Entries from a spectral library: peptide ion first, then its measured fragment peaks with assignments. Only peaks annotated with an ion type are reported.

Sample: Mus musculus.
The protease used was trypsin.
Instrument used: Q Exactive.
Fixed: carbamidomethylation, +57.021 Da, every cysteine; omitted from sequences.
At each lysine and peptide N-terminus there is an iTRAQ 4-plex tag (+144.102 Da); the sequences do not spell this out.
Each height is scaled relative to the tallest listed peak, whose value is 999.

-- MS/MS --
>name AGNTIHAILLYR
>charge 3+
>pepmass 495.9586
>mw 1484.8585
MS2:
110.071,999 <immonium H>
136.076,171 <immonium Y>
145.108,236 <intact tag>
157.134,50 <AI-CO internal>
158.092,81 <y1-NH3>
175.119,366 <y1>
181.108,85 <HA-CO internal>
185.128,54 <AI internal>
199.181,69 <IL-CO internal>
209.103,157 <HA internal>
216.145,42 <b1>
227.175,83 <IL internal>
249.159,45 <LY-CO internal>
277.154,39 <LY internal>
298.212,118 <AIL internal>
321.155,164 <y2-NH3>
322.187,60 <IHA internal>
338.182,63 <y2>
369.704,355 <b6(2+)>
387.211,245 <b3>
405.223,202 <b7(2+)>
434.239,83 <y3-NH3>
435.271,47 <IHAI internal>
443.268,106 <y7(2+)>
451.267,115 <y3>
460.264,125 <a4>
461.764,48 <b8(2+)>
470.248,504 <b4-H2O>
488.259,539 <b4>
564.351,311 <y4>
573.349,155 <a5>
583.332,184 <b5-H2O>
601.343,400 <b5>
677.435,488 <y5>
748.472,733 <y6>
885.531,311 <y7>
How sure: 99%

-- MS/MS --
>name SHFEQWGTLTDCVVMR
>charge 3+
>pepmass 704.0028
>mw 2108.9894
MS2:
104.053,157 <immonium M>
110.071,517 <immonium H>
120.081,873 <immonium F>
133.043,218 <immonium C(cam)>
145.108,715 <intact tag>
158.092,202 <y1-NH3>
159.091,999 <immonium W>
175.119,913 <y1>
232.141,180 <b1>
369.199,251 <b2>
387.189,180 <b5(2+)>
488.273,141 <a3>
508.739,201 <b7(2+)>
516.269,188 <b3>
645.310,359 <b4>
664.326,466 <y5>
773.367,422 <b5>
779.353,341 <y6>
880.398,550 <y7>
993.481,235 <y8>
1151.554,259 <y10>
How sure: 99%

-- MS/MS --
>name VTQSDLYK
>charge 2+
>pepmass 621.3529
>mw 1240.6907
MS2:
136.076,91 <immonium Y>
145.108,652 <intact tag>
216.182,168 <a1>
230.113,60 <TQ internal>
244.177,217 <b1>
291.214,999 <y1>
345.225,78 <b2>
432.172,37 <TQSD internal>
454.278,505 <y2>
473.284,86 <b3>
542.307,37 <b4-H2O>
567.362,418 <y3>
612.348,55 <precursor-H2O(2+)>
612.842,46 <precursor-NH3(2+)>
657.336,42 <b5-H2O>
658.316,42 <b5-NH3>
675.343,290 <b5>
682.391,116 <y4>
769.422,260 <y5>
788.430,88 <b6>
880.455,120 <y6-NH3>
897.486,74 <y6>
980.515,39 <y7-H2O>
998.527,364 <y7>
How sure: 99%

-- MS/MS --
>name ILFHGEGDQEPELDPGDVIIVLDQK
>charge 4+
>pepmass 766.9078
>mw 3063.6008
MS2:
110.071,73 <immonium H>
120.081,144 <immonium F>
145.108,157 <intact tag>
155.082,69 <PG internal>
185.165,165 <VI-CO internal>
199.108,96 <EP-CO internal>
199.181,75 <II-CO internal>
213.160,92 <VI internal>
227.103,287 <EP internal>
227.175,59 <II internal>
229.118,59 <LD internal>
270.108,999 <DPG internal>
291.215,498 <y1>
340.186,144 <PEL internal>
369.177,206 <PGDV internal>
371.277,75 <b2>
385.135,234 <DPGD internal>
401.264,234 <y2-H2O>
402.246,482 <y2-NH3>
419.273,590 <y2>
455.213,573 <PELD internal>
482.262,59 <PGDVI internal>
484.204,58 <QEPE internal>
507.262,208 <b8(2+)>
518.346,170 <b3>
534.301,470 <y3>
571.292,186 <b9(2+)>
627.411,91 <a4>
635.813,408 <b10(2+)>
647.385,507 <y4>
655.406,170 <b4>
684.340,136 <b11(2+)>
746.454,428 <y5>
748.861,317 <b12(2+)>
805.405,89 <b13(2+)>
841.465,117 <b6>
853.911,75 <b14-H2O(2+)>
859.538,355 <y6>
862.917,414 <b14(2+)>
972.622,118 <y7>
997.468,123 <b17(2+)>
1013.521,233 <b8>
1141.576,146 <b9>
1242.628,64 <a10>
1270.619,516 <b10>
1724.825,86 <b14>
How sure: 99%